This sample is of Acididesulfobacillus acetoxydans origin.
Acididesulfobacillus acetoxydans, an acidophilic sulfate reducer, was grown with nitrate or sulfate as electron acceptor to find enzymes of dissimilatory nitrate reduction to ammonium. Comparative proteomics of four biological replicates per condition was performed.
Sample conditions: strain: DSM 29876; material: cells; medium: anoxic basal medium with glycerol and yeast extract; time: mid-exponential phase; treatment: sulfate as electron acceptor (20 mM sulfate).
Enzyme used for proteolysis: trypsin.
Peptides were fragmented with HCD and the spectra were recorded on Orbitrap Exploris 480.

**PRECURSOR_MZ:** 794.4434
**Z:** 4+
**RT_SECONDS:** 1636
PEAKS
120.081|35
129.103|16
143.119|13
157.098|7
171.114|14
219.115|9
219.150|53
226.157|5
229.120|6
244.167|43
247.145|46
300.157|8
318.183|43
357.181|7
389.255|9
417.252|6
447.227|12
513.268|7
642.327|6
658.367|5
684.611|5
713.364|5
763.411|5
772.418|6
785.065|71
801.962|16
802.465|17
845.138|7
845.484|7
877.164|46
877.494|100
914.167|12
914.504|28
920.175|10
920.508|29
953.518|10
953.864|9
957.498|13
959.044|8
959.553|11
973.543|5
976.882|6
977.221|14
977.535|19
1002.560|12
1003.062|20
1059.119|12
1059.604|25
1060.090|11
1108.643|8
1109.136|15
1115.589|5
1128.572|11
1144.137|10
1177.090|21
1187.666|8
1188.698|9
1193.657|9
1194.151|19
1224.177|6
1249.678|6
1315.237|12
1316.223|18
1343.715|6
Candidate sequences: {"VFAVEPSASAVLSGKEPGPHKIQGIGAGFVPK": 0.90}
Molecular formula: C146H232N38O41
Calculated monoisotopic mass: 3173.7237 Da
Bonds covered: 14 of 31
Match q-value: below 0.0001
Organism: Acididesulfobacillus acetoxydans
Precursor neutral mass: 3173.744 Da
Residues whose order the peaks leave open: V1-F2, P6-A8, S9-A10, G14-E16, P17-I22, I25-V30, P31-K32
Ion assignments:
m/z 877.49: y27^3 iso1
m/z 219.15: a2
m/z 877.16: y27^3
m/z 247.15: b2
m/z 318.18: b3
m/z 244.17: y2
m/z 120.08: imm F
m/z 920.51: y28^3 iso1
m/z 1003.06: y20^2 iso1
m/z 1194.15: b24^2
m/z 802.47: y16^2 iso1
m/z 129.10: y1-H2O
m/z 801.96: y16^2
m/z 1109.14: y22^2 iso1
m/z 977.22: y30^3 iso1
m/z 1002.56: y20^2
m/z 1315.24: y27^2
m/z 447.23: FAVE internal
m/z 1059.12: y21^2
m/z 959.55: y19^2 iso1
m/z 920.18: y28^3
m/z 389.26: a4
m/z 300.16: AVE internal
m/z 1108.64: y22^2
m/z 959.04: y19^2
m/z 1187.67: y24^2
m/z 845.48: y9
m/z 513.27: PSASAV internal
m/z 417.25: b4
m/z 976.88: y30^3
m/z 973.54: y10
m/z 226.16: y2-H2O
m/z 658.37: y7-NH3